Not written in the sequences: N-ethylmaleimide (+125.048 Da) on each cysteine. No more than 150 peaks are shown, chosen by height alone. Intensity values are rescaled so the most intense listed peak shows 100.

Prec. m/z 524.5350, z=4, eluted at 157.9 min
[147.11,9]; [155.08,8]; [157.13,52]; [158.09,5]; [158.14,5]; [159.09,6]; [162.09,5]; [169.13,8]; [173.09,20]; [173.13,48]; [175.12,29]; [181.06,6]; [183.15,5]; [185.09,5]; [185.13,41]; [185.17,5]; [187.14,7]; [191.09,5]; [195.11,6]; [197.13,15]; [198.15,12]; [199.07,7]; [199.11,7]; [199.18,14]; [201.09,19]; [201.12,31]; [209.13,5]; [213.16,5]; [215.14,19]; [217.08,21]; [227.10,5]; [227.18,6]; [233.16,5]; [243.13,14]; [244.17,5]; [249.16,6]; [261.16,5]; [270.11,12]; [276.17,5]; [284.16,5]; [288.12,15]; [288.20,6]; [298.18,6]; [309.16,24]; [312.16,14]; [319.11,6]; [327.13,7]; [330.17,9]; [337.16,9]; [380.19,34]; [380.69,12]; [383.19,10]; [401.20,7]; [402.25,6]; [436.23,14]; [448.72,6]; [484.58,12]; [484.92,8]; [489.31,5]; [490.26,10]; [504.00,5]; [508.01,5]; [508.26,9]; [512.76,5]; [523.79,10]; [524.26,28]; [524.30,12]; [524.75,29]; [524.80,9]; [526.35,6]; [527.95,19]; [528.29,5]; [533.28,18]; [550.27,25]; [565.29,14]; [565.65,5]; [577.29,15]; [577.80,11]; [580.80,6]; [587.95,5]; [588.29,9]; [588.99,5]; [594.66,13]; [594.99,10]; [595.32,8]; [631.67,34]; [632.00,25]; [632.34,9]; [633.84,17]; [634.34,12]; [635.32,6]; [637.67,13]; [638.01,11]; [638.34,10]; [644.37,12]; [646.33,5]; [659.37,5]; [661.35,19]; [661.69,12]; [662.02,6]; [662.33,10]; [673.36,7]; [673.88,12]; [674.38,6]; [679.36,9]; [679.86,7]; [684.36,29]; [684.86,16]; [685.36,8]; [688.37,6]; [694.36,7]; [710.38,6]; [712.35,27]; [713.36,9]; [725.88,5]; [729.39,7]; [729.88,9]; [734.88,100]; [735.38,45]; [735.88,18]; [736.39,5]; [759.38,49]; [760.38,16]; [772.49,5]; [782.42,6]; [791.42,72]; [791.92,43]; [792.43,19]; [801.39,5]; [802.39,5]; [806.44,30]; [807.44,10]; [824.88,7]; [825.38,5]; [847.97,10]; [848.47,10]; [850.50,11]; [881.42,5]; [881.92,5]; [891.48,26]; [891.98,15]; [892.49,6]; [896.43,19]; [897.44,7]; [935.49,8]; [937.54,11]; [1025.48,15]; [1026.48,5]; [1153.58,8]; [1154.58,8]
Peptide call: LAQ[Deamidated]SILTTLKEHPEAWTR (98%)
Mods: deamidation on Q3
Calculated monoisotopic mass: 2094.1110 Da
Error: -0.0 ppm
Matched intensity: 64%
Protein match: Exportin-1 (emb, Q9TVM2)
Residues: 42-59
Taxon: Drosophila melanogaster
Order taken from the database: A15-W16
Peak identities: 157.13 [a2]; 158.09 [y1-NH3]; 158.14 [a2 13C]; 159.09 [immonium W]; 173.09 [internal AQ[Deamidated]-CO]; 173.13 [internal SI-CO]; 175.12 [y1]; 185.13 [b2]; 187.14 [internal LT-CO]; 197.13 [internal LT-H2O]; 199.07 [internal Q[Deamidated]S-H2O]; 199.11 [internal PE-CO]; 199.18 [internal IL-CO]; 201.09 [internal AQ[Deamidated]]; 201.12 [internal SI]; 215.14 [internal LT]; 217.08 [internal Q[Deamidated]S]; 227.10 [internal PE]; 227.18 [internal IL]; 270.11 [internal AQ[Deamidated]S-H2O]; 276.17 [y2]; 288.12 [internal AQ[Deamidated]S]; 312.16 [internal Q[Deamidated]SI-H2O]; 330.17 [internal Q[Deamidated]SI]; 380.19 [y6^2]; 380.69 [y6^2 13C]; 383.19 [b4-H2O]; 401.20 [b4]; 448.72 [y7^2]; 490.26 [y12^3]; 527.95 [y13^3]; 528.29 [y13^3 13C]; 533.28 [y4]; 565.65 [y14^3]; 577.29 [y9^2]; 577.80 [y9^2 13C]; 594.66 [y15^3]; 594.99 [y15^3 13C]; 595.32 [y15^3 13C2]; 633.84 [y10^2]; 634.34 [y10^2 13C]; 637.67 [y16^3]; 638.01 [y16^3 13C]; 638.34 [y16^3 13C2]; 661.35 [y17^3]; 661.69 [y17^3 13C]; 662.02 [y17^3 13C2]; 662.33 [y5]; 684.36 [y11^2]; 684.86 [y11^2 13C]; 685.36 [y11^2 13C2]; 725.88 [y12-H2O^2]; 734.88 [y12^2]; 735.38 [y12^2 13C]; 735.88 [y12^2 13C2]; 736.39 [y12^2 13C3]; 759.38 [y6]; 760.38 [y6 13C]; 782.42 [y13-H2O^2]; 791.42 [y13^2]; 791.92 [y13^2 13C]; 792.43 [y13^2 13C2]; 847.97 [y14^2]; 848.47 [y14^2 13C]; 891.48 [y15^2]; 891.98 [y15^2 13C]; 892.49 [y15^2 13C2]; 896.43 [y7]; 897.44 [y7 13C]; 1025.48 [y8]; 1026.48 [y8 13C]; 1153.58 [y9]; 1154.58 [y9 13C]

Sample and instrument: The sample was prepared from Drosophila melanogaster. Sample conditions: strain: S2R+; material: cells; genotype: control knockdown (lacZ dsRNA). Proteins were cut into peptides with trypsin. Instrument and fragmentation method: Q Exactive Plus, HCD.